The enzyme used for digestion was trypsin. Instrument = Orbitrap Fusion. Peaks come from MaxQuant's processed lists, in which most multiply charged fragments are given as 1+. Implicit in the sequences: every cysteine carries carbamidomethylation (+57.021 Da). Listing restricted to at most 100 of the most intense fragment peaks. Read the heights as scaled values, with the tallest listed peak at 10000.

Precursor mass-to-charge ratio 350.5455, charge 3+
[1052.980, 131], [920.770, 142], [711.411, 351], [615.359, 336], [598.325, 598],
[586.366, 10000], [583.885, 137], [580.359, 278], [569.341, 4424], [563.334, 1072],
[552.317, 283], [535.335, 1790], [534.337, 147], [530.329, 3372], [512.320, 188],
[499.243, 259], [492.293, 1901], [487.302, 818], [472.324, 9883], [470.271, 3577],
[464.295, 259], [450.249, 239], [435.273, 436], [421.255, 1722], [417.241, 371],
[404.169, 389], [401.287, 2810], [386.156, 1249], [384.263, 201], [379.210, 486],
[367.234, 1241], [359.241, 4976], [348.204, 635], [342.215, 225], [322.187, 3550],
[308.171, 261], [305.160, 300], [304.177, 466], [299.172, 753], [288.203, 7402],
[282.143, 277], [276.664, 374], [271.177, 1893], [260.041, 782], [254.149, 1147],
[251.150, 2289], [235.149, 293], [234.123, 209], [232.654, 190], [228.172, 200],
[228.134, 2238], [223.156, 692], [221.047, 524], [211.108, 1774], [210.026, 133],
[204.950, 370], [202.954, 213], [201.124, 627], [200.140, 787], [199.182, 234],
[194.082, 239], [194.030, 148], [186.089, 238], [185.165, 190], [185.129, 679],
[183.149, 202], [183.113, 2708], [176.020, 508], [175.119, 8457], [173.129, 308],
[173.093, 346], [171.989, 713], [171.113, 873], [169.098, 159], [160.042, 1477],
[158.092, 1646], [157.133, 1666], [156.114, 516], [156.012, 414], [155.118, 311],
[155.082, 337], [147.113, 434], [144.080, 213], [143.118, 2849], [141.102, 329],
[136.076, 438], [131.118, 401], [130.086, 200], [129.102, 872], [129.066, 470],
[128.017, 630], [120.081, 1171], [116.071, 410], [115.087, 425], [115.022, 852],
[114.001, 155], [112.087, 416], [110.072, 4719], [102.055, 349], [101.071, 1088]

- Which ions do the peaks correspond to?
  175.119 y(1) +R; 288.203 y(2) +I; 359.241 y(3) +A; 487.302 y(4) +Q; 615.359 y(6) +GA; 185.129 b(2) +AL; 322.187 b(3) +H; 435.273 b(4) +L; 492.293 b(5) +G; 563.334 b(6) +A; 158.092 y(1)-NH3; 271.177 y(2)-NH3; 342.215 y(3)-NH3; 470.271 y(4)-NH3; 598.325 y(6)-NH3; 711.411 y(7)-NH3; 304.177 b(3)-H2O; 157.133 a(2); 464.295 a(5); 535.335 a(6); 308.171 internal HLG; 379.210 internal HLGA; 421.255 internal LHLG; 101.071 immonium Q; 110.072 immonium H; 112.087 immonium R-NH3

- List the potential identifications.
  1. ALHLGAQAIR (confident)